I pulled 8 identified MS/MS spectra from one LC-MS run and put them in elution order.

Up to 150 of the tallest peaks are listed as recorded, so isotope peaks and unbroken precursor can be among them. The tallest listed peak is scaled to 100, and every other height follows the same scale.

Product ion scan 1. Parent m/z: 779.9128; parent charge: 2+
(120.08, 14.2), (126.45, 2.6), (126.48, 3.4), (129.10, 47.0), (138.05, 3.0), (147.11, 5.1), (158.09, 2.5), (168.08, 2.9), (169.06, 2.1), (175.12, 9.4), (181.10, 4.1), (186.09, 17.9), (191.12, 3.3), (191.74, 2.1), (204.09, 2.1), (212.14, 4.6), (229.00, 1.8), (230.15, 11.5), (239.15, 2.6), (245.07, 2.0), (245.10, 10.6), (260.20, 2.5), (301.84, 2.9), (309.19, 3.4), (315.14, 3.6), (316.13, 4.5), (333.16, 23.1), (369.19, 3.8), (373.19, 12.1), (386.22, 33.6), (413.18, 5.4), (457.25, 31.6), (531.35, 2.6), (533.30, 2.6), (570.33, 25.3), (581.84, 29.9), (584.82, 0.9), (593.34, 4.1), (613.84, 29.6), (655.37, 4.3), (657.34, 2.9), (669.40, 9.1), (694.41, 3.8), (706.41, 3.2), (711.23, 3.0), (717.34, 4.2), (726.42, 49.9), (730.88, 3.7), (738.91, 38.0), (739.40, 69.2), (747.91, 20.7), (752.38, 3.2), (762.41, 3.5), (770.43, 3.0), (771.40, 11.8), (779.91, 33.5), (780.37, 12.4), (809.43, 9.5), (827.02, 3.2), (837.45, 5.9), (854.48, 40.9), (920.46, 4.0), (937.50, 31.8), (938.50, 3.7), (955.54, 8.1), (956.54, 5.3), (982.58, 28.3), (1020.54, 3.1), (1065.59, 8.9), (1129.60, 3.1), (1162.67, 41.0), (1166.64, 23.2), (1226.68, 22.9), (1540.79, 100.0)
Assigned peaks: 175.12 y1 +R | 386.22 y3 +PN | 457.25 y4 +A | 570.33 y5 +I | 669.40 y6 +V | 726.42 y7 +G | 854.48 y8 +Q | 982.58 y9 +K | 1226.68 y11 +PM[Oxidation] | 613.84 y11²⁺ | 186.09 b2 +QG | 333.16 b3 +F | 369.19 y3-NH3 | 837.45 y8-NH3 | 1162.67 y11-CH4SO | 581.84 y11-CH4SO²⁺ | 168.08 b2-H2O | 169.06 b2-NH3 | 315.14 b3-H2O | 316.13 b3-NH3 | 413.18 b4-NH3 | 158.09 a2 | 747.91 p-CH4SO²⁺ | 771.40 p-NH3²⁺ | 779.91 p²⁺ | 245.10 int(PM[Oxidation]) | 373.19 int(PM[Oxidation]K) | 657.34 int(PM[Oxidation]KQGV) | 120.08 imm(F)
First choice: QGFPM[Oxidation]KQGVIAPNR (prob. 0.99)
Molecular formula: C68H111N21O19S; Precursor mass error: +1.6 ppm; Stretches of unproven order: Q1-G2, P4-M5, P12-N13

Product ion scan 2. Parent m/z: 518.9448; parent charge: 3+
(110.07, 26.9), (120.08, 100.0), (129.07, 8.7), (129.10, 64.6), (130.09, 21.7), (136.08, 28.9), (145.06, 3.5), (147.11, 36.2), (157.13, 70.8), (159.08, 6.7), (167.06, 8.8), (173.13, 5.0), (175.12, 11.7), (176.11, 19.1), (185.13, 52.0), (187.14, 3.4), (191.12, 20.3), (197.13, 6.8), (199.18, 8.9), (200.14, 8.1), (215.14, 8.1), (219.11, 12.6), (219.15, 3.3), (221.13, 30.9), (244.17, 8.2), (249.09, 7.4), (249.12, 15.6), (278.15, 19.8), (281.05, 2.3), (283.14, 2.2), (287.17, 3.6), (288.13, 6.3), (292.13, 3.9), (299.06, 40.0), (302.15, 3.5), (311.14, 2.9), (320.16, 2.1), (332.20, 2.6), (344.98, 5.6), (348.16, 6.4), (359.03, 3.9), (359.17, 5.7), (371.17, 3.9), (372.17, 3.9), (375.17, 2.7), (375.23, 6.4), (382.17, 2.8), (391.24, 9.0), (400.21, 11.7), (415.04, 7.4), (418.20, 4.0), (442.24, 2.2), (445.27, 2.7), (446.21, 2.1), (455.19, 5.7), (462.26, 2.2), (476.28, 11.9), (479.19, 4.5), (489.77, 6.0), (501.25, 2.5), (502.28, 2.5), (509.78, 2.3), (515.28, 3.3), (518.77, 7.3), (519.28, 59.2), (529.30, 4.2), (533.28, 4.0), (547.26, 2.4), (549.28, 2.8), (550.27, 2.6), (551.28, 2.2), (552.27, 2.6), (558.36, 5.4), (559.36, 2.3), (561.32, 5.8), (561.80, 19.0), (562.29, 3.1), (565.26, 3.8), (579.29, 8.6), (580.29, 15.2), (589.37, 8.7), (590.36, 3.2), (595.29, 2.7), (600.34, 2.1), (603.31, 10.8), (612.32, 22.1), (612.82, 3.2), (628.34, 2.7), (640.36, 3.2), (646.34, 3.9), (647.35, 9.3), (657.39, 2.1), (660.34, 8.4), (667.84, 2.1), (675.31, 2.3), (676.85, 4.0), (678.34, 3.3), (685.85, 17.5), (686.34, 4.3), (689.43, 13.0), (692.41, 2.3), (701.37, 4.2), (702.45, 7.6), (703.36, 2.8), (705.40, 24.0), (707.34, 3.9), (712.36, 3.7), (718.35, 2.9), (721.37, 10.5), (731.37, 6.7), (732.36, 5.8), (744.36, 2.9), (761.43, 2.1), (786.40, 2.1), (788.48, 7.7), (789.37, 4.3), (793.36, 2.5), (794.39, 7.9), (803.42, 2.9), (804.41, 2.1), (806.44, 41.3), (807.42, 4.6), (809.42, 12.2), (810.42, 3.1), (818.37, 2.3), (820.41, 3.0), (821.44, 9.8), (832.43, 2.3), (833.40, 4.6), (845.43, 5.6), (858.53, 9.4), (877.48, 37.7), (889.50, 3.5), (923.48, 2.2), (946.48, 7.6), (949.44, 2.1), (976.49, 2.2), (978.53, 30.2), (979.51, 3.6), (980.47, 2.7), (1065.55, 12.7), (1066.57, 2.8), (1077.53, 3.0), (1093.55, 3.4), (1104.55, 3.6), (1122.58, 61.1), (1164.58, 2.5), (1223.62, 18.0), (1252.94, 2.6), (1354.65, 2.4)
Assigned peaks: 147.11 y1 +K | 278.15 y2 +M | 391.24 y3 +I | 705.40 y6 +GKE | 806.44 y7 +T | 877.48 y8 +A | 978.53 y9 +T | 489.77 y9²⁺ | 1065.55 y10 +S | 533.28 y10²⁺ | 1122.58 y11 +G | 561.80 y11²⁺ | 1223.62 y12 +T | 612.32 y12²⁺ | 685.85 y13²⁺ +F | 721.37 y14²⁺ +A | 185.13 b2 +IA | 332.20 b3 +F | 678.34 b7 | 1164.58 b12 | 129.10 y1-H2O | 130.09 y1-NH3 | 603.31 y12-H2O²⁺ | 676.85 y13-H2O²⁺ | 712.36 y14-H2O²⁺ | 731.37 b8-H2O | 832.43 b9-H2O | 157.13 a2 | 145.06 int(GS) | 159.08 int(TG) | 191.12 int(AF-CO) | 219.11 int(AF) | 221.13 int(FT-CO) | 249.12 int(FT) | 302.15 int(AFT-H2O) | 320.16 int(AFT) | 120.08 imm(F) | 562.29 y11²⁺ iso1 | 612.82 y12²⁺ iso1
First choice: IAFTGSTATGKEIMK (prob. 0.99)
Molecular formula: C68H115N17O22S; Precursor mass error: +0.2 ppm; Stretches of unproven order: G10-E12
Likely also present: EQQSSHGVLLTSLR [z=3] - 175.12 y1 | 375.23 y3 | 476.28 y4 | 589.37 y5 | 702.45 y6 | 858.53 y8

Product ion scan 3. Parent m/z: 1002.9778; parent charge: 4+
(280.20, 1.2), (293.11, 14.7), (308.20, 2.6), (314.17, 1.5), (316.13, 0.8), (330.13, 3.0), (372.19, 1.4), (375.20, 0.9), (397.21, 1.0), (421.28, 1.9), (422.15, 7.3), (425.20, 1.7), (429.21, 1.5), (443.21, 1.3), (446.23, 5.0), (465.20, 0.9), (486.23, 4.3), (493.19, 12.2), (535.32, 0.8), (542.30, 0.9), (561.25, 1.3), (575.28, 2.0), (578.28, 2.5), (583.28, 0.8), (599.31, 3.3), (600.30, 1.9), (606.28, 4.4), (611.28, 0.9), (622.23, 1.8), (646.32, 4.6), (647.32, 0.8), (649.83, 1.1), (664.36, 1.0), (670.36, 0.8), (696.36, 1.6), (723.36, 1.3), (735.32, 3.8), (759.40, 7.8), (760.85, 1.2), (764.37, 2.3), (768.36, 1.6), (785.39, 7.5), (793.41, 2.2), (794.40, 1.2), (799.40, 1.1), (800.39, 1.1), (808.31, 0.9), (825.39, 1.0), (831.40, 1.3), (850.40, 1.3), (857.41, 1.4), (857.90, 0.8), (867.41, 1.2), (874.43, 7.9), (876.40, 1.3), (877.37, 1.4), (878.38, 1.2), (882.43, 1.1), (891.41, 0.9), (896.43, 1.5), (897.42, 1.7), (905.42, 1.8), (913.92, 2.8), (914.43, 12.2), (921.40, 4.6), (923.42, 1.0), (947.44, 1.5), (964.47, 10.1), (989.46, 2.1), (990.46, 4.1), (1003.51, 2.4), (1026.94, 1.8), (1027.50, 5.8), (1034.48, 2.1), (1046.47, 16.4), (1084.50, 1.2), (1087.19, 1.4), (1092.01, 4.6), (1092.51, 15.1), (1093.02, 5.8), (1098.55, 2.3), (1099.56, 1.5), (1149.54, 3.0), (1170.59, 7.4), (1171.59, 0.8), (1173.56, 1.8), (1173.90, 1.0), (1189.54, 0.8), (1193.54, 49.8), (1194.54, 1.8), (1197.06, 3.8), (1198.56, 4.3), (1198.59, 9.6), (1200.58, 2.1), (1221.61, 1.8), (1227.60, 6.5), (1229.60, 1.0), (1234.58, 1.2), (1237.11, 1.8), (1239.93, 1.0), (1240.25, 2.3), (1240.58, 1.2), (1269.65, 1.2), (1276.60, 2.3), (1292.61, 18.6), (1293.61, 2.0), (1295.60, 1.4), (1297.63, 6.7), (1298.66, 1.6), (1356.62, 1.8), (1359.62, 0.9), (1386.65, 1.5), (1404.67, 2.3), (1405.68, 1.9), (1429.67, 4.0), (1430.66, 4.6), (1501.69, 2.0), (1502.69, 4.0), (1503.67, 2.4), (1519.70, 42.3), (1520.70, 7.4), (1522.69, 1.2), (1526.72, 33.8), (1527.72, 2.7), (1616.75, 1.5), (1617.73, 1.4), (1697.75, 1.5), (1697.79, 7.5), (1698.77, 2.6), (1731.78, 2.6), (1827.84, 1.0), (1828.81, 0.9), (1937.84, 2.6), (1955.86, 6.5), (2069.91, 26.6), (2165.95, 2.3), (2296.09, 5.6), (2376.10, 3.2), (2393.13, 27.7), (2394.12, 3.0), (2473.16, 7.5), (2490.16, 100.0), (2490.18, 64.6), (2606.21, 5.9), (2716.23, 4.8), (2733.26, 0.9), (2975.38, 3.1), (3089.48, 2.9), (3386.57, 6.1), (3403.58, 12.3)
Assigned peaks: 375.20 y3 +AER | 446.23 y4 +A | 575.28 y5 +E | 646.32 y6 +A | 759.40 y7 +I | 874.43 y8 +D | 989.46 y9 +D | 1046.47 y10 +G | 1193.54 y11 +F | 1292.61 y12 +V | 1429.67 y13 +H | 1526.72 y14 +P | 1697.79 y16 +GN | 913.92 y17²⁺ +E | 1955.86 y18 +E | 2069.91 y19 +N | 1092.01 y20²⁺ +L | 2296.09 y21 +I | 2393.13 y22 +P | 1197.06 y22²⁺ | 2490.18 y23 +P | 2733.26 y25 +QD | 2975.38 y27 +NK | 3403.58 y30 +EWL | 293.11 b2 +YE | 422.15 b3 +E | 493.19 b4 +A | 606.28 b5 +I | 735.32 b6 +E | 921.40 b7 +W | 1034.48 b8 +L | 1276.60 b10 +NK | 1404.67 b11 +Q | 1519.70 b12 +D | 1616.75 b13 +P | 857.41 b14²⁺ +P | 1027.50 b17²⁺ +ILN | 429.21 y4-NH3 | 486.23 y9-H2O²⁺ | 1937.84 y18-H2O | 1026.94 y19-NH3²⁺ | 2165.95 y20-NH3 | 2376.10 y22-NH3 | 2473.16 y23-NH3 | 2716.23 y25-NH3 | 3386.57 y30-NH3 | 1386.65 b11-H2O | 1501.69 b12-H2O | 1502.69 b12-NH3 | 905.42 b15-NH3²⁺ | 465.20 a4 | 578.28 a5 | 308.20 int(PPI) | 314.17 int(EAI) | 316.13 int(EW) | 330.13 int(EEA) | 372.19 int(KQD) | 421.28 int(PPIL) | 443.21 int(EEAI) | 535.32 int(PPILN) | 542.30 int(WLNK) | 664.36 int(PPILNE) | 696.36 int(PILNEE) | 647.32 y6 iso1 | 1194.54 y11 iso1 | 1293.61 y12 iso1 | 1405.68 b11 iso1 | 1520.70 b12 iso1 | 1527.72 y14 iso1 | 2394.12 y22 iso1
First choice: YEEAIEWLNKQDPPILNEEGNPHVFGDDIAEAAER (prob. 0.99)
Molecular formula: C177H262N46O61; Precursor mass error: +0.2 ppm; Stretches of unproven order: Y1-E2, N9-K10, G20-N21, A33-R35

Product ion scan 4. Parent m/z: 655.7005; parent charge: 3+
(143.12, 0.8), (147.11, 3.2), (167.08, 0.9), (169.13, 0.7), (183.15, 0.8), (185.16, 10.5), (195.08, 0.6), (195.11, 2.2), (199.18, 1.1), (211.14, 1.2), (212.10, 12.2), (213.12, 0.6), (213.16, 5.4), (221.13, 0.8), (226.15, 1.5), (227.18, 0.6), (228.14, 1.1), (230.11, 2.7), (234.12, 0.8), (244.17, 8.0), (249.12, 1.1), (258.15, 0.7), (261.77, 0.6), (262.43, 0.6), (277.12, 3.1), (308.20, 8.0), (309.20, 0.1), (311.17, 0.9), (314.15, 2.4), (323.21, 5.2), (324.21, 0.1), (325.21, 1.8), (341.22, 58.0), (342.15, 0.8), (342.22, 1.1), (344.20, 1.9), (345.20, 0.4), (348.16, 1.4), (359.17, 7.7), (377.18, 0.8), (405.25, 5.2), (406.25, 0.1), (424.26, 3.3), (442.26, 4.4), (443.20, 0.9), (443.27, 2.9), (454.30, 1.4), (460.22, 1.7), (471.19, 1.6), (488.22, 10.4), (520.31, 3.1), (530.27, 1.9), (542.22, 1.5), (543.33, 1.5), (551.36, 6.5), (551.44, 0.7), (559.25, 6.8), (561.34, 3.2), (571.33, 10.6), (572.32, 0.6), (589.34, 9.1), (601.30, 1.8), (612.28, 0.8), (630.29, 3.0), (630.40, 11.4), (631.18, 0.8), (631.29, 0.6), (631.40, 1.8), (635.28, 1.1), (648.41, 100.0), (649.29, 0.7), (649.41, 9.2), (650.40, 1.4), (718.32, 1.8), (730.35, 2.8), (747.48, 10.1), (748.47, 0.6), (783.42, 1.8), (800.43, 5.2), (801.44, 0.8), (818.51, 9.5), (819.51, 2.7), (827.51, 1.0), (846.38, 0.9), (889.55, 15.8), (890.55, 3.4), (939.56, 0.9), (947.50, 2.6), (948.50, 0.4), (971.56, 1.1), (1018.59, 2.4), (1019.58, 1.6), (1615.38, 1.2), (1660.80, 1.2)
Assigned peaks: 147.11 y1 +K | 244.17 y2 +P | 454.30 y4 +LP | 551.36 y5 +P | 648.41 y6 +P | 747.48 y7 +V | 818.51 y8 +A | 889.55 y9 +A | 1018.59 y10 +E | 213.16 b2 +LV | 341.22 b3 +Q | 442.26 b4 +T | 589.34 b5 +F | 800.43 b7 +PN | 947.50 b8 +F | 226.15 y2-H2O | 323.21 b3-H2O | 424.26 b4-H2O | 571.33 b5-H2O | 185.16 a2 | 561.34 a5 | 183.15 int(PL-CO) | 195.11 int(PP) | 211.14 int(PL) | 212.10 int(PN) | 221.13 int(TF-CO) | 228.14 int(VQ) | 230.11 int(QT) | 249.12 int(TF) | 277.12 int(FE) | 308.20 int(PPL) | 348.16 int(FEA) | 359.17 int(FPN) | 405.25 int(PPLP) | 460.22 int(TFPN) | 488.22 int(PNFE) | 559.25 int(PNFEA) | 630.29 int(PNFEAA) | 309.20 int(PPL) iso1 | 324.21 b3-H2O iso1 | 342.22 b3 iso1 | 406.25 int(PPLP) iso1 | 572.32 b5-H2O iso1 | 631.29 int(PNFEAA) iso1 | 649.41 y6 iso1 | 748.47 y7 iso1 | 801.44 b7 iso1 | 819.51 y8 iso1 | 890.55 y9 iso1 | 948.50 b8 iso1
First choice: LVQTFPNFEAAVPPLPPK (prob. 0.99)
Molecular formula: C95H145N21O24; Precursor mass error: +1.3 ppm; Stretches of unproven order: L1-V2, P6-N7, L15-P16

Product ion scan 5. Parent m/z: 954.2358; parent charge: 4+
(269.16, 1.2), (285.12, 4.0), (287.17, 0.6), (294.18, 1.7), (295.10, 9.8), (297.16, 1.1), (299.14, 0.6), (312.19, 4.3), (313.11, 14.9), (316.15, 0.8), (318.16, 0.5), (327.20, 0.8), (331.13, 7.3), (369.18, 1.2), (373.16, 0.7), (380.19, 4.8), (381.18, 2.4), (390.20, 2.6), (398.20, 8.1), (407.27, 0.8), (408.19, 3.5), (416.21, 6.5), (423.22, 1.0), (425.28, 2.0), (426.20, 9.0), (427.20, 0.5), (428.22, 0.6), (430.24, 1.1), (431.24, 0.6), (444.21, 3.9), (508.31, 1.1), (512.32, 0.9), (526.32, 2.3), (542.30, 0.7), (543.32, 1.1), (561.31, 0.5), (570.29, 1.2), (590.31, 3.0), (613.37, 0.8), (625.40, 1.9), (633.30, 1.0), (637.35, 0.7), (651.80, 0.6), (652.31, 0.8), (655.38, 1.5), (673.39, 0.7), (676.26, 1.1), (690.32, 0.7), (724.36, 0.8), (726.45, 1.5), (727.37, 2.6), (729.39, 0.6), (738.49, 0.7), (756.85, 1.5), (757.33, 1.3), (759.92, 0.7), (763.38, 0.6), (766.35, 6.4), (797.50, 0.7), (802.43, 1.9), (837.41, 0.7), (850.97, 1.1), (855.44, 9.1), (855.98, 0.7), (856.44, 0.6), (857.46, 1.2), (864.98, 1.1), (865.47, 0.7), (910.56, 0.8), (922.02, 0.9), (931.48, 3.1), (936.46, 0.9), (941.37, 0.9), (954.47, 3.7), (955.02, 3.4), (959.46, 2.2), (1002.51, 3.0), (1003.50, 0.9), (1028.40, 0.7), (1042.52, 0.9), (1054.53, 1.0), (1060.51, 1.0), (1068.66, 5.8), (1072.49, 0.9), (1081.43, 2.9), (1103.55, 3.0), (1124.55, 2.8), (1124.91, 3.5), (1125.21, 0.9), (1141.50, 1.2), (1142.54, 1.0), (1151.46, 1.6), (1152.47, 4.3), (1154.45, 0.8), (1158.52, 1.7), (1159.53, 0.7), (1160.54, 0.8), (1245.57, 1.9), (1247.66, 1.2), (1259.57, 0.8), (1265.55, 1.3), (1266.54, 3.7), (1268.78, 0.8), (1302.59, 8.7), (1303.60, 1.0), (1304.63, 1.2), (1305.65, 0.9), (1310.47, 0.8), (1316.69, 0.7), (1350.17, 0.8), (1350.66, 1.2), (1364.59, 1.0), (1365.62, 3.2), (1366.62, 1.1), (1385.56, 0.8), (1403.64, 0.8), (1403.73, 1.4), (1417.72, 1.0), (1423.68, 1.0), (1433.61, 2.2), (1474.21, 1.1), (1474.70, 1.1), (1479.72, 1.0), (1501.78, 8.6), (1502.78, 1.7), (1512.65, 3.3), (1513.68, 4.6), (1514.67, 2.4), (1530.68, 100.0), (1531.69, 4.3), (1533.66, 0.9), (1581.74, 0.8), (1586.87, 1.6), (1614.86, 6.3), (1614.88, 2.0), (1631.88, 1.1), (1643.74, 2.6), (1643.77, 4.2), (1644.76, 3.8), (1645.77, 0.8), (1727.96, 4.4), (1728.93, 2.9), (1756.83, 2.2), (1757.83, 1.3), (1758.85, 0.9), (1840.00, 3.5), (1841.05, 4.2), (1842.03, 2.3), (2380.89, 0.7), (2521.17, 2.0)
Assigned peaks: 390.20 y3 +NEK | 590.31 y5 +SI | 727.37 y6 +H | 855.44 y8 +GA | 428.22 y8²⁺ | 1158.52 y11 +STD | 1245.57 y12 +S | 1302.59 y13 +G | 651.80 y13²⁺ | 1433.61 y14 +M | 1530.68 y15 +P | 1643.77 y16 +L | 1756.83 y17 +L | 331.13 b4 | 444.21 b5 +I | 837.41 y8-H2O | 1141.50 y11-NH3 | 1512.65 y15-H2O | 1513.68 y15-NH3 | 756.85 y15-H2O²⁺ | 757.33 y15-NH3²⁺ | 313.11 b4-H2O | 426.20 b5-H2O | 1247.66 b24-H2O²⁺ | 416.21 a5 | 269.16 int(TGK-H2O) | 287.17 int(TGK) | 294.18 int(PIT-H2O) | 312.19 int(PIT) | 425.28 int(IPIT) | 526.32 int(PITLT) | 673.39 int(PITLTF) | 427.20 b5-H2O iso1 | 856.44 y8 iso1 | 1159.53 y11 iso1 | 1303.60 y13 iso1 | 1514.67 y15-NH3 iso1 | 1531.69 y15 iso1 | 1644.76 y16 iso1 | 1645.77 y16 iso2 | 1757.83 y17 iso1 | 1758.85 y17 iso2
First choice: EGGSIPITLTFEEATGKNVLLLPMGSSTDGAHSINEK (prob. 0.90)
Molecular formula: C165H269N43O58S; Precursor mass error: -0.0 ppm; Stretches of unproven order: E1-S4, P6-L20, S27-D29, G30-A31, S33-I34, N35-K37

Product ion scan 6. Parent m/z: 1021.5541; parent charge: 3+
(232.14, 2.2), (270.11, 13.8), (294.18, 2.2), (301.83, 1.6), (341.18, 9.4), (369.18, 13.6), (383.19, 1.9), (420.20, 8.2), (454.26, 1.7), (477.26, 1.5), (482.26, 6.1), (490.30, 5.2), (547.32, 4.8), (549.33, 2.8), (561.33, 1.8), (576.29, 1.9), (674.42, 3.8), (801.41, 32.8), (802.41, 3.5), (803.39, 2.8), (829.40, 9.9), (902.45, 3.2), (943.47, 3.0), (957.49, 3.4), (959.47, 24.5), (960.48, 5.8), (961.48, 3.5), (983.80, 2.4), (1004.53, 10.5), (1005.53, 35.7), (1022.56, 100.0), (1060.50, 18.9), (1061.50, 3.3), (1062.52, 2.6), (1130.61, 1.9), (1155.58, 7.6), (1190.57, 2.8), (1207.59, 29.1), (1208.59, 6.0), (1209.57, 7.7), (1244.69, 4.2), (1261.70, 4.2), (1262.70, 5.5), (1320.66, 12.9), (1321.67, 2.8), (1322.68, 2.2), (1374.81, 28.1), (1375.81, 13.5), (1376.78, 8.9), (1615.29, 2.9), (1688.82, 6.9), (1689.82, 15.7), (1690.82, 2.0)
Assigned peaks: 232.14 y2 +GR | 420.20 y4 +GM | 576.29 y6 +GV | 801.41 y8 +PQ | 902.45 y9 +T | 959.47 y10 +G | 1060.50 y11 +T | 1207.59 y12 +F | 1320.66 y13 +I | 1688.82 y17 | 561.33 b5 | 674.42 b6 +L | 1261.70 b12 | 1374.81 b13 +L | 1190.57 y12-NH3 | 1130.61 b11-H2O | 1244.69 b12-NH3 | 270.11 int(PGD) | 369.18 int(PGDV) | 383.19 int(LPGD) | 482.26 int(PGDVI) | 802.41 y8 iso1 | 960.48 y10 iso1 | 1061.50 y11 iso1 | 1208.59 y12 iso1 | 1262.70 b12 iso1 | 1375.81 b13 iso1
First choice: KTIAFLSQGTTLLPGDVIFTGTPQGVGMGR (prob. 0.90)
Molecular formula: C137H224N36O41S; Precursor mass error: +4.4 ppm; Stretches of unproven order: K1-F5, S7-L12, P14-V17, P23-Q24, G25-V26, G27-M28, G29-R30

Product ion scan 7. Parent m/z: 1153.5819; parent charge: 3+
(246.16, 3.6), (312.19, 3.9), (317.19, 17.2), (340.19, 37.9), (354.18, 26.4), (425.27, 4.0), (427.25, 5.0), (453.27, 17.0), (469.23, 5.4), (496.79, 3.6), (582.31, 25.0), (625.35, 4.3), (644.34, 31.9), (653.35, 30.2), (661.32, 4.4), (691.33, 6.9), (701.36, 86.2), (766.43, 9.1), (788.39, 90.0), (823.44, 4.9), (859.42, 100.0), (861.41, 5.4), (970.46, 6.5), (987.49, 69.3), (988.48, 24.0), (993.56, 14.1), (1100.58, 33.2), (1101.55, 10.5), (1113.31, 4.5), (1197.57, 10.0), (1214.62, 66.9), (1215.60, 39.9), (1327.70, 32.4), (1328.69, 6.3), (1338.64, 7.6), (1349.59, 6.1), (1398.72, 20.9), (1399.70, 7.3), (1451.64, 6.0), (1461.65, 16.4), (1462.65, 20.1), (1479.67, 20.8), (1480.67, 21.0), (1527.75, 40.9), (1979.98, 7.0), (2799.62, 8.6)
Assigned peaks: 246.16 y2 +AR | 317.19 y3 +A | 644.34 y6 +PTE | 701.36 y7 +G | 788.39 y8 +S | 859.42 y9 +A | 987.49 y10 +Q | 1100.58 y11 +L | 1214.62 y12 +N | 1327.70 y13 +I | 1398.72 y14 +A | 1479.67 b14 | 970.46 y10-NH3 | 1197.57 y12-NH3 | 661.32 b6-H2O | 861.41 b8-H2O | 1461.65 b14-H2O | 340.19 int(IPE) | 453.27 int(IPEL) | 582.31 int(PELIE) | 653.35 int(PELIEA) | 1462.65 b14-H2O iso1 | 1480.67 b14 iso1
First choice: LTSETFAEDDLSGIPELIEAINLQASGPTEAAR (prob. 0.90)
Molecular formula: C149H240N38O56; Precursor mass error: +4.0 ppm; Stretches of unproven order: L1-I14, P15-E19, P28-E30, A32-R33

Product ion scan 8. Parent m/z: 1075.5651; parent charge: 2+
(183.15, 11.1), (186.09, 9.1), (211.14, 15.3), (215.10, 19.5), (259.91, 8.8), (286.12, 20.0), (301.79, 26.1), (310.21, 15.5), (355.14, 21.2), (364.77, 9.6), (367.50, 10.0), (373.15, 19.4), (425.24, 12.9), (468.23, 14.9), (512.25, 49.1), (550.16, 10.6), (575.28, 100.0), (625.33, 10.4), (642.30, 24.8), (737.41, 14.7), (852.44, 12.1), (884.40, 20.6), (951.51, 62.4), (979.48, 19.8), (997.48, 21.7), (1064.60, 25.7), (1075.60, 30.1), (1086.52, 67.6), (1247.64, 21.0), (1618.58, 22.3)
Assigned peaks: 575.28 y6 | 1086.52 y10 | 215.10 b2 +DV | 642.30 b6 | 852.44 b8 +PI | 951.51 b9 +V | 1064.60 b10 +L | 183.15 int(PI-CO) | 186.09 int(GQ) | 211.14 int(PI) | 286.12 int(PMG) | 310.21 int(PIV) | 373.15 int(PMGS) | 512.25 int(PLWD)
First choice: DVLGQEPIVLPLWDPMGSLA (prob. 0.90)
Molecular formula: C99H156N22O29S; Precursor mass error: +1.3 ppm; Stretches of unproven order: D1-V2, L3-E6, P7-I8, P11-D14, P15-A20

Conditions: Taxon: Sordaria macrospora. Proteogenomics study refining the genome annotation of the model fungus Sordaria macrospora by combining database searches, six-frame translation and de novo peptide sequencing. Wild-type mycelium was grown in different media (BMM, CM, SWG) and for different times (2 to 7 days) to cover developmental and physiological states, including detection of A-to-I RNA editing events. Experimental condition: strain: R19027 (wild type); genotype: wild type; genome: PRJNA391581; material: mycelium; time: 7 days; medium: BMM liquid medium; method: trypsin digestion, pH 8. Protease for the digest: trypsin.